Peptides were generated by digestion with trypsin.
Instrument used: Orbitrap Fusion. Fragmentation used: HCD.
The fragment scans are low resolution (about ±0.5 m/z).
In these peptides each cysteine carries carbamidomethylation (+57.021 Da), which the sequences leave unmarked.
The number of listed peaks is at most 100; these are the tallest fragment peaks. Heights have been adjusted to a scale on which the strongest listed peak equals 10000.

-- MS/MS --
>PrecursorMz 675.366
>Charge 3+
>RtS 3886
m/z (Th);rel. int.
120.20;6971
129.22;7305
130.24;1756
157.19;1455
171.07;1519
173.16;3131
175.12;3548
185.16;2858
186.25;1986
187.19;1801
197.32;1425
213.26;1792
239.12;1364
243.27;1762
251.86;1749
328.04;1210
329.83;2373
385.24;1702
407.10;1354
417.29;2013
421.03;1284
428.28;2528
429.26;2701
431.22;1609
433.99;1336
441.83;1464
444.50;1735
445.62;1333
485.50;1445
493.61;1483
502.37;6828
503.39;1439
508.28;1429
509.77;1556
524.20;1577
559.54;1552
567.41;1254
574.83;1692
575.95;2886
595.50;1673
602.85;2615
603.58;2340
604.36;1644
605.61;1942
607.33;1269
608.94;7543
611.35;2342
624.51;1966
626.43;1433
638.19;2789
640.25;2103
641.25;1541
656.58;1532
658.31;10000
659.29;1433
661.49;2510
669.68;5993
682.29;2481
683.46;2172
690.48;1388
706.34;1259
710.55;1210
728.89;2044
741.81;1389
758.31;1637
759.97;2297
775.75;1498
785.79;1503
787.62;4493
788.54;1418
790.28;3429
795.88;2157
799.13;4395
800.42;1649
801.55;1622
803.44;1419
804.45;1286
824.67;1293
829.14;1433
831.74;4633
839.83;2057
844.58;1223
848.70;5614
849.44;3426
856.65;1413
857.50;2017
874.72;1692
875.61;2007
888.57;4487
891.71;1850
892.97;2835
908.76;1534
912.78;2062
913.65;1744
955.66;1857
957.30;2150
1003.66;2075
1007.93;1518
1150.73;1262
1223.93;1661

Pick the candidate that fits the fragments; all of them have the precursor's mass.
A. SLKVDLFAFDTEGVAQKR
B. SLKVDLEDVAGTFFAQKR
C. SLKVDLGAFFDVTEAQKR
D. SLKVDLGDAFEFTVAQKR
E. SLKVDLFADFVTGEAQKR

It's A: SLKVDLFAFDTEGVAQKR. b and y ions with a match: 22 for A, 11 for B, 11 for C, 13 for D and 17 for E.

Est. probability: 0.99
Assigned peaks: [(658.31, "y6"), (608.94, "y16+++"), (120.20, "immonium F"), (502.37, "y4"), (669.68, "precursor-H2O+++"), (848.70, "y15++"), (787.62, "y7"), (888.57, "y8"), (799.13, "y14++"), (175.12, "y1"), (173.16, "a2"), (575.95, "y10++"), (428.28, "b4"), (611.35, "y11++"), (912.78, "y16++"), (857.50, "b8-NH3"), (251.86, "y4++"), (431.22, "y3"), (503.39, "y4 13C"), (659.29, "y6 13C"), (803.44, "b7"), (788.54, "y7 13C")]